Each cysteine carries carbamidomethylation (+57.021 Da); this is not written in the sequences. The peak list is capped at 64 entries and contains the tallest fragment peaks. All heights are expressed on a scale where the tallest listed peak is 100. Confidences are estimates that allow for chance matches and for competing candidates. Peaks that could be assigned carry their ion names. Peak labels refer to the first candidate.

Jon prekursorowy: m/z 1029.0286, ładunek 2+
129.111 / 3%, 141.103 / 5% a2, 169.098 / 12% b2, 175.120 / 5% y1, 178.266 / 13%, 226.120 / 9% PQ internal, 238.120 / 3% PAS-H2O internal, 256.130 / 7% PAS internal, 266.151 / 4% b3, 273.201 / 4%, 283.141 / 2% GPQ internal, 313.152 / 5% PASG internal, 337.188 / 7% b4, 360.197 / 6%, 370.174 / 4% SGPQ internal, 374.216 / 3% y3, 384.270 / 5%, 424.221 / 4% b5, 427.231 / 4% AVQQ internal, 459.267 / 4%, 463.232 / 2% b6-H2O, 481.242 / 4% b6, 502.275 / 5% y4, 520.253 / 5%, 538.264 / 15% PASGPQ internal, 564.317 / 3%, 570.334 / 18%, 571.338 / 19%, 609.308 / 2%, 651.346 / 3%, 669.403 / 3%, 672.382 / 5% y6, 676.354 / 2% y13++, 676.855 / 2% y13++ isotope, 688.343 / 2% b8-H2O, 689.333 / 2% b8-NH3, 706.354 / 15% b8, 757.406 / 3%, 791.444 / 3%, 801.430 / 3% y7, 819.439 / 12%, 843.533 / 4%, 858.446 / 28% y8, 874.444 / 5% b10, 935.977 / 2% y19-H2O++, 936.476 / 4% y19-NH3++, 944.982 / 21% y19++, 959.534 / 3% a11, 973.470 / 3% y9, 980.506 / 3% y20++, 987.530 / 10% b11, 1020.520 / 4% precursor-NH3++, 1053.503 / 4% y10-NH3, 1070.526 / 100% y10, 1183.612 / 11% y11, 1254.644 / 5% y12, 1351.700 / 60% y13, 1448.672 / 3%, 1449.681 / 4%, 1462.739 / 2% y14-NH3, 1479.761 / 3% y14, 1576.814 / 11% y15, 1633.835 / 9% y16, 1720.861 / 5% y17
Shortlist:
1. PAPASGPQPAIPDGEAVQQAR (prob. 99%)
Molecular formula: C88H141N27O30; Error: +4.3 ppm; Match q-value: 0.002; Source protein: Type-4 uracil-DNA glycosylase (RHE_CH01302, Q2KAM9); Residues: 80-100; Observed mass: 2056.043 Da

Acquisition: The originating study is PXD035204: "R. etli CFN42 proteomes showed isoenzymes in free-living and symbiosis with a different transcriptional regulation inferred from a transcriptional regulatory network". Taxon: Rhizobium etli CFN 42. Sample conditions: strain: CFN42; material: bacteroids from root nodules; setting: symbiosis with Phaseolus vulgaris; time: 18 days post-inoculation. Peptides were produced with trypsin as the protease. Data were collected with HCD fragmentation on LTQ.